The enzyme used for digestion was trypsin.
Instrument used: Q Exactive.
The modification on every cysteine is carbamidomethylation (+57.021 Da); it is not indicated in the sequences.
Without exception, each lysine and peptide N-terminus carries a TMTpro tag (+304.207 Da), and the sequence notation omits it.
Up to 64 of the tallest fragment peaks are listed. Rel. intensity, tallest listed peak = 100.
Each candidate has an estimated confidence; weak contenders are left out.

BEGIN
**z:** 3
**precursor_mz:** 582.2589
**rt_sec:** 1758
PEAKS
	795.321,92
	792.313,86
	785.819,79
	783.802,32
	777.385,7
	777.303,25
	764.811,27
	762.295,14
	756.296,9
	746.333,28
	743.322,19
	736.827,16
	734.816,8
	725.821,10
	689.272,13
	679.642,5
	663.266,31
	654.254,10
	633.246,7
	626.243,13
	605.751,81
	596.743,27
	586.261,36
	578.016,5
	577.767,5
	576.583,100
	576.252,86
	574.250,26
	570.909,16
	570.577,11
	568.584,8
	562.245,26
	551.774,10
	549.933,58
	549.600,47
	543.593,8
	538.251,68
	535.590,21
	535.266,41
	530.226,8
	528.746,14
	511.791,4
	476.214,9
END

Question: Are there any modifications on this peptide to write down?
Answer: Yes, it bears phosphorylation on Y8.

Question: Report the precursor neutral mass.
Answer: The calculation (m/z − 1.00728) × 3 returns 1743.755 Da.

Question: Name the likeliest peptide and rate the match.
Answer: DDYSRDDY(ph)RR (90%)

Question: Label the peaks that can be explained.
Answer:
* 528.746 = b6^2
* 535.266 = b2
* 549.600 = precursor-98^3
* 549.933 = precursor-98^3+i
* 574.250 = y3
* 576.252 = precursor-18^3
* 576.583 = precursor-17^3
* 586.261 = b7^2
* 596.743 = y8-18^2
* 605.751 = y8^2
* 654.254 = y9-18^2
* 663.266 = y9^2
* 689.272 = y4
* 777.303 = b9-17^2
* 785.819 = b9^2

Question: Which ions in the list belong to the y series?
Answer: y3, y4, y8 and y9.

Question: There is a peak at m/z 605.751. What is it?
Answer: Peak m/z 605.751 -> y8^2: the last 8 residues (YSRDDYRR), charge 2+.

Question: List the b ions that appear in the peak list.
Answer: b2, b6, b7 and b9.